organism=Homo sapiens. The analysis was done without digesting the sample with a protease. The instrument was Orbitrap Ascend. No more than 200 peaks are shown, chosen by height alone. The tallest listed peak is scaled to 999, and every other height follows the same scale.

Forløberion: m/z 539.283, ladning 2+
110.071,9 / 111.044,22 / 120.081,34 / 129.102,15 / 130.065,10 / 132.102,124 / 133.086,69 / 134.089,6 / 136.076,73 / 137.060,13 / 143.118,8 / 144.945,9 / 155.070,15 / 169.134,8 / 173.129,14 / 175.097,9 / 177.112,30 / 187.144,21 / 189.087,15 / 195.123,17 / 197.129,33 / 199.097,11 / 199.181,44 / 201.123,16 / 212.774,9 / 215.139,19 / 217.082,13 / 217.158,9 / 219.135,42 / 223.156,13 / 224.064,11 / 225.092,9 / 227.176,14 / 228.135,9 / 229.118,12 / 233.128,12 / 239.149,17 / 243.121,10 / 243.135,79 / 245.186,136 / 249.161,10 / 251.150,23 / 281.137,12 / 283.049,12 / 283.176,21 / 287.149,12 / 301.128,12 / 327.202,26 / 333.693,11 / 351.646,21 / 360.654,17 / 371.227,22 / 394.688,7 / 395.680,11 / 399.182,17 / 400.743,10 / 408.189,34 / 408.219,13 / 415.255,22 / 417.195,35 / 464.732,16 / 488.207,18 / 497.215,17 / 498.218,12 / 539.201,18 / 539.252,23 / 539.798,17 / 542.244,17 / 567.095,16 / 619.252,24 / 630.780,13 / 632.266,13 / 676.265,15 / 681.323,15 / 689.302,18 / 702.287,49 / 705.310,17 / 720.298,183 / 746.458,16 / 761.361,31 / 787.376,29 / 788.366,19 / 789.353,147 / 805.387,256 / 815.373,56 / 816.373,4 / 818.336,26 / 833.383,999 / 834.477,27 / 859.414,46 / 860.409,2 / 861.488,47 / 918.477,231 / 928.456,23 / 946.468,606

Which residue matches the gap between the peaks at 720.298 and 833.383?
The spacing comes out at 113.085. That corresponds to leucine or isoleucine (L/I), residue mass 113.084.

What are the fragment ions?
833.383 -> b7 | 946.468 -> b8 | 805.387 -> a7 | 918.477 -> a8 | 720.298 -> b6 | 245.186 -> y2 | 132.102 -> y1 | 815.373 -> b7-H2O | 702.287 -> b6-H2O | 861.488 -> y7 | 417.195 -> b7 2+ | 408.189 -> b7-H2O 2+ | 197.129 -> int. TL-H2O | 619.252 -> b5 | 928.456 -> b8-H2O | 351.646 -> b6-H2O 2+ | 187.144 -> int. TL-CO | 215.139 -> int. TL | 488.207 -> b4 | 360.654 -> b6 2+ | 464.732 -> b8-H2O 2+ | 746.458 -> y6 | 189.087 -> a2 | 227.176 -> y2-H2O | 217.082 -> b2 | 816.373 -> b7-H2O isotope

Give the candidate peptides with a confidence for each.
1) SEDRMTLLL (confidence 99%)

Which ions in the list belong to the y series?
y1, y2, y6 and y7.

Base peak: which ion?
m/z 833.383 is labelled b7, which refers to the first 7 residues (SEDRMTL), charge 1+.

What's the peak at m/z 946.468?
The signal at m/z 946.468 is annotated b8: the first 8 residues (SEDRMTLL), charge 1+.